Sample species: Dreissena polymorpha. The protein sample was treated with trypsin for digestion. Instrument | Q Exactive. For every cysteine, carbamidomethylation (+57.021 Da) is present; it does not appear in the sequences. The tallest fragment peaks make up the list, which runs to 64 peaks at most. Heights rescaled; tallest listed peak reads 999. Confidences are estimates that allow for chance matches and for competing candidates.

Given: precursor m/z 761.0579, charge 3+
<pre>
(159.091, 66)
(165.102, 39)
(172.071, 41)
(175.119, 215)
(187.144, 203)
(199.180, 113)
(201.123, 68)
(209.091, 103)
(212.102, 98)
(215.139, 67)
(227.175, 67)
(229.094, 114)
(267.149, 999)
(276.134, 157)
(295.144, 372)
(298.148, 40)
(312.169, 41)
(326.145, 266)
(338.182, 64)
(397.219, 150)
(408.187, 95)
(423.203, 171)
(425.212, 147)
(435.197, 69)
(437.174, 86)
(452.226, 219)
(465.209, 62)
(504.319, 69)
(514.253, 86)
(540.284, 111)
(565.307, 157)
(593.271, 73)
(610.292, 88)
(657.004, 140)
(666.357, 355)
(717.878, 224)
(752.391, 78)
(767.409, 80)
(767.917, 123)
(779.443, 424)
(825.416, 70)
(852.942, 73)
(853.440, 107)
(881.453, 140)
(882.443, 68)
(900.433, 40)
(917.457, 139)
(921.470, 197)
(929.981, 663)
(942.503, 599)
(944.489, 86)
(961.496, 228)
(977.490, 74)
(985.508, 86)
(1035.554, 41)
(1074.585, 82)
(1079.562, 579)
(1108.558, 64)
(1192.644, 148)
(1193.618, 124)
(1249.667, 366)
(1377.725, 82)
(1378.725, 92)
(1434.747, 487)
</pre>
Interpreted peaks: 175.119 y(1) +R | 338.182 y(2) +Y | 452.226 y(3) +N | 565.307 y(4) +I | 666.357 y(5) +T | 779.443 y(6) +L | 942.503 y(7) +Y | 1079.562 y(8) +H | 540.284 y(8)(2+) | 1192.644 y(9) +L | 1249.667 y(10) +G | 1377.725 y(11) +Q | 1434.747 y(12) +G | 717.878 y(12)(2+) | 767.409 y(13)(2+) +V | 852.942 y(15)(2+) +GN | 881.453 y(16)(2+) +G | 929.981 y(17)(2+) +P | 295.144 b(2) +FF | 423.203 b(3) +Q | 435.197 y(3)-NH3 | 921.470 y(17)-NH3(2+) | 267.149 a(2) | 172.071 int GN | 187.144 int LT-CO | 212.102 int PGG | 215.139 int LT | 229.094 int GGN | 276.134 int FQ | 326.145 int PGGN | 425.212 int PGGNV | 767.917 y(13)(2+) M+1 | 853.440 y(15)(2+) M+1 | 1378.725 y(11) M+1
Sequence: FFQPGGNVGQGLHYLTINYR
ID confidence: 99%
PTMs: none
Calculated mass: 2280.1440 Da
Error: +3.5 ppm
Bonds covered: 17 of 19
Source protein: Uncharacterized protein (DPMN_041603, A0A9D4HW75)
Protein positions: 175-194
Species: Dreissena polymorpha
Neutral mass: 2280.152 Da
Order not shown by the fragments: G6-N7
Likely interfering peptide: IITHPNFNGNTLDNDIMLIK/3 at m/z 761.73, with 227.175 b(2) | 504.319 y(4) | 961.496 y(8) | 1074.585 y(9) | 1108.558 b(10)